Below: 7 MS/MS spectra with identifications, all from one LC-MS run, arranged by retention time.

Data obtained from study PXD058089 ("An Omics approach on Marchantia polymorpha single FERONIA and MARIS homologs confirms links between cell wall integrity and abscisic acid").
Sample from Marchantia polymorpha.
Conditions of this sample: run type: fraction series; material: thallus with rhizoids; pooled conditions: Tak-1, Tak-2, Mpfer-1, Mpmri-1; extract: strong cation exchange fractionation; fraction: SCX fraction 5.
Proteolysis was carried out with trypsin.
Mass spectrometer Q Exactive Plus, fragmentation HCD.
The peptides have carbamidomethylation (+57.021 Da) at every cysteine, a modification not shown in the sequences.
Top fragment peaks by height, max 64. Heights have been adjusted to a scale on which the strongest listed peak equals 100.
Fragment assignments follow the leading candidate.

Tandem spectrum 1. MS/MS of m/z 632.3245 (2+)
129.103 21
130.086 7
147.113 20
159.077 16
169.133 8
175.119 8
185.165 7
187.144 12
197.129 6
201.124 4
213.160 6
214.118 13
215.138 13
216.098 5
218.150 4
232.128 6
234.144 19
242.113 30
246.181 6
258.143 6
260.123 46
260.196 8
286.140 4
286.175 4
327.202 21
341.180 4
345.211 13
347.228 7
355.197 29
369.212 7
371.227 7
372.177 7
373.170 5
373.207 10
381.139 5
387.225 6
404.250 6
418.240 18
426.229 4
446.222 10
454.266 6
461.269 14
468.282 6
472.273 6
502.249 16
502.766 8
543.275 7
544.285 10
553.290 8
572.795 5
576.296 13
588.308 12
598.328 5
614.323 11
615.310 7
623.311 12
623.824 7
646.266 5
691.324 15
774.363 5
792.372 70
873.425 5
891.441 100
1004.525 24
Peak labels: 129.10 = y1-H2O+, 130.09 = y1-NH3+, 147.11 = y1+, 159.08 = b2+, 185.17 = int. IV-CO, 187.14 = int. TI-CO, 197.13 = int. TI-H2O, 201.12 = int. VT, 213.16 = int. IV, 215.14 = int. TI, 232.13 = a3+, 242.11 = b3-H2O+, 258.14 = y2-H2O+, 260.12 = b3+, 345.21 = a4+, 355.20 = b4-H2O+, 371.23 = int. GTIV, 373.21 = b4+, 387.23 = y3-NH3+, 404.25 = y3+, 446.22 = y8++, 454.27 = b5-H2O+, 461.27 = y4+, 472.27 = b5+, 502.77 = y9++, 544.29 = y10-H2O++, 553.29 = y10++, 572.80 = y11-H2O++, 576.30 = y5+, 691.32 = y6+, 774.36 = y7-H2O+, 792.37 = y7+, 873.43 = y8-H2O+, 891.44 = y8+, 1004.53 = y9+
First choice: TGTIVTDDGKEK, probability 0.99
Calculated mass: 1262.6354 Da | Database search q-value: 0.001 | Cleavage: one end was not made by the enzyme

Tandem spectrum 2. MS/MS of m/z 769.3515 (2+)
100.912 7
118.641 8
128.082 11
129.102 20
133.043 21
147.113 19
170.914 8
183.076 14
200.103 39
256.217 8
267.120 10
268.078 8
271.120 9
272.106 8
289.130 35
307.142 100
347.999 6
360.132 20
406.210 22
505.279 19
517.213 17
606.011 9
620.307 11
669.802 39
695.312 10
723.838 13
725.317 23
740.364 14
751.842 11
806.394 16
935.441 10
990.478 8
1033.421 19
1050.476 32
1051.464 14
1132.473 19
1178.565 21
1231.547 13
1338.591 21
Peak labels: 129.10 = y1-H2O+, 133.04 = imm(C(cam)), 147.11 = y1+, 183.08 = b2-NH3+, 200.10 = b2+, 289.13 = y2-H2O+, 307.14 = y2+, 360.13 = b3+, 406.21 = y3+, 505.28 = y4+, 517.21 = b9++, 620.31 = y5+, 669.80 = y11++, 725.32 = y12-NH3++, 806.39 = y7+, 935.44 = y8+, 1033.42 = b9+, 1050.48 = y9+, 1132.47 = b10+, 1178.57 = y10+, 1231.55 = b11+, 1338.59 = y11+
First choice: AQCKDESVDVVCK, probability 0.99
Calculated mass: 1536.6912 Da | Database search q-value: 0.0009 | Cleavage: one end was not made by the enzyme

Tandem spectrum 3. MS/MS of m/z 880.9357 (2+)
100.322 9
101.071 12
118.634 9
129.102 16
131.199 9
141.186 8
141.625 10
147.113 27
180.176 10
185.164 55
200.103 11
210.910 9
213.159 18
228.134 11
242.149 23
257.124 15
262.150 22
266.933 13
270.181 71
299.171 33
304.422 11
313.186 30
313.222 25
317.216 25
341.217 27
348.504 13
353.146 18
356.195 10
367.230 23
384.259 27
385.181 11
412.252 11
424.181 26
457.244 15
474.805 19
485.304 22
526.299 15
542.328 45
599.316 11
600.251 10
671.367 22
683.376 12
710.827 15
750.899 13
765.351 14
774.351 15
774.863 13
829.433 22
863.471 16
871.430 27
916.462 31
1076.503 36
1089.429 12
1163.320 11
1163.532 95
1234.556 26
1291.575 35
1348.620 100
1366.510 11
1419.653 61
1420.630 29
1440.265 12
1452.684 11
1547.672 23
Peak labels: 129.10 = y1-H2O+, 147.11 = y1+, 185.16 = a2+, 200.10 = int. GAA, 213.16 = b2+, 242.15 = int. LGA, 257.12 = int. GAAG, 270.18 = b3+, 313.19 = int. LGAA, 313.22 = a4+, 317.22 = y3+, 341.22 = b4+, 384.26 = a5+, 412.25 = b5+, 485.30 = y5+, 526.30 = b7+, 542.33 = y6+, 671.37 = y7+, 765.35 = y18-H2O++, 774.35 = y18++, 829.43 = y9+, 871.43 = parent-H2O++, 916.46 = y10+, 1076.50 = y11+, 1163.53 = y12+, 1234.56 = y13+, 1291.58 = y14+, 1348.62 = y15+, 1419.65 = y16+
First choice: VLGAAGGASCSGTEGPAGIK with an M+1 precursor, probability 0.99
Calculated mass: 1758.8570 Da | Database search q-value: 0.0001

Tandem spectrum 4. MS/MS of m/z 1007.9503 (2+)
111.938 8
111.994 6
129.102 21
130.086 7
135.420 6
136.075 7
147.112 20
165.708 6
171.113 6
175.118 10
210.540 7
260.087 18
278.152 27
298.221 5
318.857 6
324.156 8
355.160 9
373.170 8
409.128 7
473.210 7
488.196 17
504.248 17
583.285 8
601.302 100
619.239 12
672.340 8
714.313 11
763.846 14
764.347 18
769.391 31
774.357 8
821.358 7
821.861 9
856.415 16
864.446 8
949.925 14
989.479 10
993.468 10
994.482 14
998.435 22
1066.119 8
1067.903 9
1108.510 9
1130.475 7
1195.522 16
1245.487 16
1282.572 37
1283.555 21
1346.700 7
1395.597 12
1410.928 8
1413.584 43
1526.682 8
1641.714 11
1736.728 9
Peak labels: 129.10 = y1-H2O+, 130.09 = y1-NH3+, 147.11 = y1+, 260.09 = b3+, 278.15 = y2+, 324.16 = int. PPE, 355.16 = b4-H2O+, 373.17 = b4+, 488.20 = b5+, 504.25 = y4+, 583.29 = y5-H2O+, 601.30 = y5+, 619.24 = b6+, 672.34 = y6+, 714.31 = b7-H2O+, 763.85 = y14++, 764.35 = y14++ isotope, 769.39 = y7+, 821.36 = y15++, 821.86 = y15++ isotope, 856.42 = y8+, 949.93 = y18++, 993.47 = y9+, 998.44 = parent-H2O++, 1108.51 = y10+, 1195.52 = y11+, 1245.49 = b12+, 1282.57 = y12+, 1395.60 = b14-H2O+, 1413.58 = b14+, 1526.68 = y14+, 1641.71 = y15+, 1736.73 = b17+
First choice: DGSIDMLSSDHSPAPPEMK with an M+1 precursor, probability 0.99
Calculated mass: 2012.8819 Da | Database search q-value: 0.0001

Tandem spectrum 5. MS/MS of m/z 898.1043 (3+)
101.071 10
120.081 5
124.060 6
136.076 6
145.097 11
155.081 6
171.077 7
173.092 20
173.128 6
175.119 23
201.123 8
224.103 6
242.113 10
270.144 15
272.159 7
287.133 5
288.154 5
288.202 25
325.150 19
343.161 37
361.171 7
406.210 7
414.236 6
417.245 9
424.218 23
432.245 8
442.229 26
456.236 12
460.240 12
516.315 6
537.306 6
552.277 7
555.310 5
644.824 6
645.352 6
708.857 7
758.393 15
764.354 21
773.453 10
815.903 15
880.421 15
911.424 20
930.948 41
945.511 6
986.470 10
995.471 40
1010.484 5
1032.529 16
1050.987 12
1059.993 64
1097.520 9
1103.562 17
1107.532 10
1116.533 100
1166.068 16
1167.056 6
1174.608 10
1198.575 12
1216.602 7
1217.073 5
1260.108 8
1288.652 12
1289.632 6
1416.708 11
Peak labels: 101.07 = imm(Q), 145.10 = a2+, 155.08 = b2-H2O+, 173.09 = b2+, 173.13 = int. TV-CO, 175.12 = y1+, 201.12 = int. TV, 242.11 = b3-H2O+, 270.14 = int. STV-H2O, 287.13 = int. AASG, 288.15 = int. STV, 288.20 = y2+, 343.16 = b4-H2O+, 361.17 = b4+, 417.25 = y3+, 432.25 = a5+, 442.23 = b5-H2O+, 460.24 = b5+, 516.32 = y4+, 555.31 = b6-H2O+, 644.82 = y12++, 645.35 = y5+, 708.86 = y13++, 758.39 = y14++, 773.45 = y6+, 815.90 = y15++, 880.42 = y16++, 930.95 = y17++, 986.47 = y18-H2O++, 995.47 = y18++, 1032.53 = y9+, 1050.99 = y19-H2O++, 1059.99 = y19++, 1103.56 = y10+, 1107.53 = y20-H2O++, 1116.53 = y20++, 1166.07 = y21++, 1174.61 = y11+, 1216.60 = y22++, 1260.11 = y23++, 1288.65 = y12+, 1416.71 = y13+
First choice: ATSTVLEETEDVQNAASGDKEVEIR with an M+1 precursor, probability 0.99
Calculated mass: 2690.2883 Da | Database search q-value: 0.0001

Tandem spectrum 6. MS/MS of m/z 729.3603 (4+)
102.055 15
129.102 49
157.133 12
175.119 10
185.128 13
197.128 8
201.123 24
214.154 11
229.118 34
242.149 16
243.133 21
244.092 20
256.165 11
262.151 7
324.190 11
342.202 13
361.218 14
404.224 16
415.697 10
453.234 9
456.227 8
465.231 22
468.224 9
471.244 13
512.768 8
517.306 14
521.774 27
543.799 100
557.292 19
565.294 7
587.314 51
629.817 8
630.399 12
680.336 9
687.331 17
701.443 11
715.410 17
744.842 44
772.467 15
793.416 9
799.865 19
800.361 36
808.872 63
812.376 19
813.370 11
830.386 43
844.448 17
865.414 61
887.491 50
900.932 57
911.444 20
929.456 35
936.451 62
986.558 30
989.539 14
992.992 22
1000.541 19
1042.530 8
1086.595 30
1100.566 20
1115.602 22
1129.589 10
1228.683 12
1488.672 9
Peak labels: 102.06 = imm(E), 157.13 = int. IA-CO, 175.12 = y1+, 185.13 = int. IA, 201.12 = int. EV-CO, 214.15 = a2+, 229.12 = int. EV, 242.15 = b2+, 244.09 = int. QD, 256.17 = int. LAA, 262.15 = y2+, 324.19 = int. EVL-H2O, 342.20 = int. EVL, 361.22 = y3+, 565.29 = y10++, 587.31 = y5+, 629.82 = y11++, 687.33 = y12++, 715.41 = y6+, 744.84 = y13++, 799.87 = y14-H2O++, 800.36 = y14-NH3++, 808.87 = y14++, 812.38 = b8-H2O+, 830.39 = b8+, 844.45 = y7+, 865.41 = y15++, 900.93 = y16++, 911.44 = b9-H2O+, 929.46 = b9+, 936.45 = y17++, 992.99 = y18++, 1000.54 = y9+, 1042.53 = b10+, 1129.59 = y10+, 1488.67 = y13+
First choice: QIATTDAEVLAALQDDEEGVEKPEVSR with an M+1 precursor, probability 0.90
Calculated mass: 2912.4251 Da | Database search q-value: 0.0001

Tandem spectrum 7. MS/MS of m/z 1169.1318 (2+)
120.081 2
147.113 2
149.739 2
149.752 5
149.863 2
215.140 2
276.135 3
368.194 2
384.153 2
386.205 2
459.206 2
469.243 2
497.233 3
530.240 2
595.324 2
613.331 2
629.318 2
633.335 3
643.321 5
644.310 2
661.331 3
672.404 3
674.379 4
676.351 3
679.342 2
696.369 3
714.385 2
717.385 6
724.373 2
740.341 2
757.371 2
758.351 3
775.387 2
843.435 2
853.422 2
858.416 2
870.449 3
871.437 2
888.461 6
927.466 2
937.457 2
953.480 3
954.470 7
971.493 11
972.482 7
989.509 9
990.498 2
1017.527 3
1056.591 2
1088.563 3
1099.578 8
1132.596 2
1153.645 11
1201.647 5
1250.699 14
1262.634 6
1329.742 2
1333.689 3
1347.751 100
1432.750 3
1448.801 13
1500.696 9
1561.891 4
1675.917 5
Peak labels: 120.08 = imm(F), 147.11 = y1+, 215.14 = int. LT, 276.14 = b2+, 386.21 = int. TGIN, 530.24 = b6-H2O+, 633.34 = a7+, 643.32 = b7-H2O+, 644.31 = b7-NH3+, 661.33 = b7+, 674.38 = y13++, 676.35 = y6+, 757.37 = b8-H2O+, 758.35 = b8-NH3+, 870.45 = b9-H2O+, 871.44 = b9-NH3+, 888.46 = b9+, 971.49 = b10-H2O+, 972.48 = b10-NH3+, 989.51 = b10+, 1056.59 = y10+, 1153.65 = y11+, 1250.70 = y12+, 1329.74 = y13-H2O+, 1347.75 = y13+, 1448.80 = y14+, 1561.89 = y15+, 1675.92 = y16+
First choice: FQGGTGINLTPPPPALVSEEAIK with an M+1 precursor, probability 0.90
Calculated mass: 2335.2424 Da | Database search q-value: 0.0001